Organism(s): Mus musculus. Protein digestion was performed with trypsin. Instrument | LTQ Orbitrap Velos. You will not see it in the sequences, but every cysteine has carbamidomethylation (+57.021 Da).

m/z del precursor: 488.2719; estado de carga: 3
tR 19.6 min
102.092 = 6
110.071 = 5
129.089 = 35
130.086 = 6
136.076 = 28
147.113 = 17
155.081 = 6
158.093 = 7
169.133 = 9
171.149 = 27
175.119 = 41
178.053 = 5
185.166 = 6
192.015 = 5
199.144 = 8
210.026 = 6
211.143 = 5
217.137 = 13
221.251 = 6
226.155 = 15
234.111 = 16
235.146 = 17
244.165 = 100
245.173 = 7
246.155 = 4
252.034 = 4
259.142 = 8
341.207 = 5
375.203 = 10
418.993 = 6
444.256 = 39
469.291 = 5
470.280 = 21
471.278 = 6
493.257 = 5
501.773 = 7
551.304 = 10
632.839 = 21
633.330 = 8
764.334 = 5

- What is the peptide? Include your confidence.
  VVYVDGKEEIRR - 0.99

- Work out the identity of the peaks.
  * 175.119 = y1
* 444.256 = y7²⁺
* 136.076 = Y immonium
* 171.149 = a2
* 632.839 = y10²⁺
* 551.304 = y9²⁺
* 199.144 = b2
* 633.330 = b6
* 158.093 = y1-NH3
* 501.773 = y8²⁺
* 493.257 = y8-NH3²⁺

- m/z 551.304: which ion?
  m/z 551.304 is identified as y9²⁺, representing the last 9 residues (VDGKEEIRR), charge 2+.

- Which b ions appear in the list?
  b2 and b6.